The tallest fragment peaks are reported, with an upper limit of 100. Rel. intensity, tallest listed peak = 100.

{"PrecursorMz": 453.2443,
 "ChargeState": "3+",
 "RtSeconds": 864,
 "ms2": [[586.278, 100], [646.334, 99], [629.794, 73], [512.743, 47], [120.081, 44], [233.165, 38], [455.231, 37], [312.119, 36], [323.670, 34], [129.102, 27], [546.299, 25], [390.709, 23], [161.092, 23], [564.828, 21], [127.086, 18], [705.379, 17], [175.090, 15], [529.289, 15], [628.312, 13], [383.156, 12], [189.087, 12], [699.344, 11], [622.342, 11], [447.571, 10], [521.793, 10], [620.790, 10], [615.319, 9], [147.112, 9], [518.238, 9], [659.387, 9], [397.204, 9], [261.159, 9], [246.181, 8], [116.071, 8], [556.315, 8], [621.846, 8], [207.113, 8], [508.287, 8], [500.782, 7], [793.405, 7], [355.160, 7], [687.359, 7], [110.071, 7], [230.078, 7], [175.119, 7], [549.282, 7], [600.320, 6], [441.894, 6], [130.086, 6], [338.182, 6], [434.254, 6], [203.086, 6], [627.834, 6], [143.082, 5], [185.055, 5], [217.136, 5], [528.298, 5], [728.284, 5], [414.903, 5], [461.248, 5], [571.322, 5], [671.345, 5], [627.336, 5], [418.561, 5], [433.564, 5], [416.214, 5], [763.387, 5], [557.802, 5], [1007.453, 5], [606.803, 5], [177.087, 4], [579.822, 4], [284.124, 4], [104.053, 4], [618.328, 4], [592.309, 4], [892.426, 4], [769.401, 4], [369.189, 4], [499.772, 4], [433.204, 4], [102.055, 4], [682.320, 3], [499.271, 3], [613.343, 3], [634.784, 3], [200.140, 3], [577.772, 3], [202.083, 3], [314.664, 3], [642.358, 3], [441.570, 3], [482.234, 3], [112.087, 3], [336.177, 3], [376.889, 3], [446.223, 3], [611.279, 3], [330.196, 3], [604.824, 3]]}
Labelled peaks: y1 +K at 147.11; y4 +NRE at 546.30; y5 +L at 659.39; y5^2 at 330.20; y8^2 +REA at 508.29; y9^2 +L at 564.83; y9^3 at 376.89; y10^2 +N at 621.85; y10^3 at 414.90; b2 +DN at 230.08; b4 +LR at 499.27; b5 +E at 628.31; b6 +A at 699.34; y1-H2O at 129.10; y1-NH3 at 130.09; y4-H2O at 528.30; y5-NH3 at 642.36; y8-NH3^2 at 499.77; y9-NH3^2 at 556.32; y10-NH3^2 at 613.34; b4-NH3 at 482.23; b5-NH3 at 611.28; b6-NH3 at 682.32; b8-NH3^2 at 455.23; a2 at 202.08; a6 at 671.35; precursor-NH3^3 at 447.57; E immonium at 102.06; R-NH3 immonium at 112.09; y10^2+i at 622.34
Potential peptides:
* DNLREALNREK - confident, 99%
PTMs: none | Formula: C55H96N20O20 | Mass error: +0.1 ppm | Share of listed intensity explained: 23% | Bonds covered: 8 of 10 | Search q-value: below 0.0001 | Protein: Transcriptional repressor NrdR (nrdR, B2UQD6) | Residues: 55-65 | Organism: Akkermansia muciniphila | Residues the ladder does not order: N8-E10

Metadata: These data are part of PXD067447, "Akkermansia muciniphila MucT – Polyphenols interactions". organism=Akkermansia muciniphila ATCC BAA-835. The sample: strain: MucT (ATCC BAA-835); material: cells; medium: basal medium; treatment: vehicle control; time: 12 h. Digestion was done with trypsin. Measured on Orbitrap Exploris 480 (HCD).